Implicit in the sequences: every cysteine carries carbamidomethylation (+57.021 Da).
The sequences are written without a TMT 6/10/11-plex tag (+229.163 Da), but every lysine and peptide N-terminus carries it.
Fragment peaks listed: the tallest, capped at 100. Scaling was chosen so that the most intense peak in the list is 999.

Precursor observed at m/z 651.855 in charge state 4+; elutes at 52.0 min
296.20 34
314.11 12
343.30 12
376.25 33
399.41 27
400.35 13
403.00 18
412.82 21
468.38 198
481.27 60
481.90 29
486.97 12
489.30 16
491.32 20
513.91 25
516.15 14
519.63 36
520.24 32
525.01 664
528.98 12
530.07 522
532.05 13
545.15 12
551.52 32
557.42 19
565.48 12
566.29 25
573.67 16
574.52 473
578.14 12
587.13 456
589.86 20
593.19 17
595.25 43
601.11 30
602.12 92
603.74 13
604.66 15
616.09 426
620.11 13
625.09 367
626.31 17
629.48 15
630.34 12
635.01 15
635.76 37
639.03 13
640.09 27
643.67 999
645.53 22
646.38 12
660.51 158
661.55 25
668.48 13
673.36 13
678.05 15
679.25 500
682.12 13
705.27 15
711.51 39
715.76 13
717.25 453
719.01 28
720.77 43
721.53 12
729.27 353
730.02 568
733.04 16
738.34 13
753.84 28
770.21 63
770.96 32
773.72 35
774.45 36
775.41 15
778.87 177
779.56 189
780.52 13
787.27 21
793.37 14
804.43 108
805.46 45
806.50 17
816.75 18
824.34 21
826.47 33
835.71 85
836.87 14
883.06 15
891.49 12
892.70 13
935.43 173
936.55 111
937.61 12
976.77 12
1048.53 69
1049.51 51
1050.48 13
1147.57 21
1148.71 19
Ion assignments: y1 376.25 | y2 491.32 | y4 711.51 | y5 824.34 | y5^2 412.82 | y7^2 530.07 | y9^2 643.67 | y10^2 679.25 | y11^2 729.27 | y12^2 778.87 | y13^2 835.71 | b5 804.43 | b6 935.43 | b6^2 468.38 | b7 1048.53 | b7^2 525.01 | b8 1147.57 | b8^2 574.52 | b9^2 625.09 | b10^2 660.51 | b11^2 717.25 | b9-18^2 616.09 | y8^2 or b3-17 587.13 | b5 13C 805.46 | b6 13C 936.55 | b7 13C 1049.51
Likeliest peptide: MNESLMLVTALNPHIGYDK [0.99]
Formula: C110[13C]8H192N26[15N]2O33S2
Monoisotopic mass: 2603.3857 Da
Share of listed intensity explained: 74%
Backbone bonds with an ion: 12 of 18
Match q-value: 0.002
Protein match: Fumarate hydratase, mitochondrial (FH, P07954)
Cleavage: one end was not made by the enzyme
Residues the ladder does not order: M1-L5, P13-H14, G16-Y17

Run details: Source species: Homo sapiens. Protease for the digest: trypsin. Fragment spectra were generated by CID and measured on Orbitrap Fusion. Fragment m/z values are accurate only to about 0.5.